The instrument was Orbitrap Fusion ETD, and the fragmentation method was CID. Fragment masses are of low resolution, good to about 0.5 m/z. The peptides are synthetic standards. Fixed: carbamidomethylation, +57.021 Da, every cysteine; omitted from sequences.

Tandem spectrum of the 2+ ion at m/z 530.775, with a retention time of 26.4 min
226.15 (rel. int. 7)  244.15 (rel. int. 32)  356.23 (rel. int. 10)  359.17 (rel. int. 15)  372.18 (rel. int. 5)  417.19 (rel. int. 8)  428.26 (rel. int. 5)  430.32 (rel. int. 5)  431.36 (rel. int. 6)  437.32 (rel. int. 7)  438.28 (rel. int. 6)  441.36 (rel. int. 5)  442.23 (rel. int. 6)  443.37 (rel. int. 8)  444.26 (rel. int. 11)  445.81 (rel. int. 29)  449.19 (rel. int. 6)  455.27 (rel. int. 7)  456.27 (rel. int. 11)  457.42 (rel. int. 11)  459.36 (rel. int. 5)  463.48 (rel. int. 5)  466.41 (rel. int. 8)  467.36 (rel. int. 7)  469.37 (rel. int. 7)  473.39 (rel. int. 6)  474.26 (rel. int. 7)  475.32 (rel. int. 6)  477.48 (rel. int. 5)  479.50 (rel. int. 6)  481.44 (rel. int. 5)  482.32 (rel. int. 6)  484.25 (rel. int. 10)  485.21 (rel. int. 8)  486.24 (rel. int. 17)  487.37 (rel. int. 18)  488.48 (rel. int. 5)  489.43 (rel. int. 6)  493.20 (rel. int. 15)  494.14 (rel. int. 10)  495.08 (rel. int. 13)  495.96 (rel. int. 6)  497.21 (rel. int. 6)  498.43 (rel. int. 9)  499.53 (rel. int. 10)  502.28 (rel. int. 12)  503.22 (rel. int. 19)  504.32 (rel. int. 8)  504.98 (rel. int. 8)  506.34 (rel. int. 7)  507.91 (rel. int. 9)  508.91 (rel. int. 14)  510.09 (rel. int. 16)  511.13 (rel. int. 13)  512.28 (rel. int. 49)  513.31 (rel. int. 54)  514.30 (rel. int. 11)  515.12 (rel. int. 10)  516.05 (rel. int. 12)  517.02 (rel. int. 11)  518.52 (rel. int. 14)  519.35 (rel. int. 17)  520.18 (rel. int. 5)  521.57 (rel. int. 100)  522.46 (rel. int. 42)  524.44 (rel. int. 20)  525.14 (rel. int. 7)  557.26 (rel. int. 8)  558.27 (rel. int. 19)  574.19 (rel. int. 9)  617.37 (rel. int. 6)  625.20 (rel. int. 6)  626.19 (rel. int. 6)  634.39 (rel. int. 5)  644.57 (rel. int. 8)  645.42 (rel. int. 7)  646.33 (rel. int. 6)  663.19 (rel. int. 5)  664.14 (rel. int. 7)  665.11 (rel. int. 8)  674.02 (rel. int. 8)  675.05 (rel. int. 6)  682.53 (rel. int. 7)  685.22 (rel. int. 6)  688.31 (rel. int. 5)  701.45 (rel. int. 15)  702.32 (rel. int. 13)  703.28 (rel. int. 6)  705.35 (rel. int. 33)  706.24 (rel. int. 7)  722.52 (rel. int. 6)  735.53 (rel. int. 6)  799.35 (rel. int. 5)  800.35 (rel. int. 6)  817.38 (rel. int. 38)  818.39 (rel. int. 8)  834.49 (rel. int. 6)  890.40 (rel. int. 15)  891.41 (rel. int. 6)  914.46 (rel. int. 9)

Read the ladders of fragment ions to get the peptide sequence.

The precursor ion at m/z 530.775 carries charge 2+, so its neutral mass is 1059.535 Da.

The y ions, taken from the C-terminus, build up from water plus a proton (19.018):
y2 244.15: +225.13 = possibly K/Q + P (order not shown)
y3 359.17: +115.02 = D
y4 487.37: +128.20 = K/Q
y5 558.27: +70.90 = A
y6 705.35: +147.08 = F
y8 890.40: +185.05 = possibly A + N, or G + K/Q (order not shown)
Beyond the last y ion, up to the whole peptide (MH+): 170.14 = possibly A + V, or G + L/I (order not shown)

We read the b series from the N-terminus, starting from a proton (1.007):
b ion 356.23: +355.22 = residues left unassigned
b ion 503.22: +146.99 = F
b ion 574.19: +70.97 = A
b ion 817.38: +243.19 = possibly D + K/Q, or E + N, or G + W, or R + S (order not shown)
b ion 914.46: +97.08 = P
How far from the last b ion to MH+ minus water? 128.07 = K/Q

Partial sequence: [gap 170.14][gap 185.05]FA(K/Q)DP(K/Q).

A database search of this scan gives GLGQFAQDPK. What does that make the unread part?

GL weighs 170.106, for the gap of 170.14.
GQ weighs 185.080, for the gap of 185.05.
Its calculated mass is 1059.535 Da, and the precursor gives 1059.535.

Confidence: firm, 99%
Assignments: y2 (244.15); y3 (359.17); y4 (487.37); y5 (558.27); y6 (705.35); y8 (890.40); y8++ (445.81); y9++ (502.28); b4 (356.23); b5 (503.22); b6 (574.19); b8 (817.38); b9 (914.46); y2-H2O (226.15); y6-NH3 (688.31); b5-NH3 (486.24); b6-NH3 (557.26); b8-H2O (799.35); b8-NH3 (800.35); precursor-H2O++ (521.57); y4 isotope (488.48); b5 isotope (504.32); y6 isotope (706.24); b8 isotope (818.39); y8 isotope (891.41)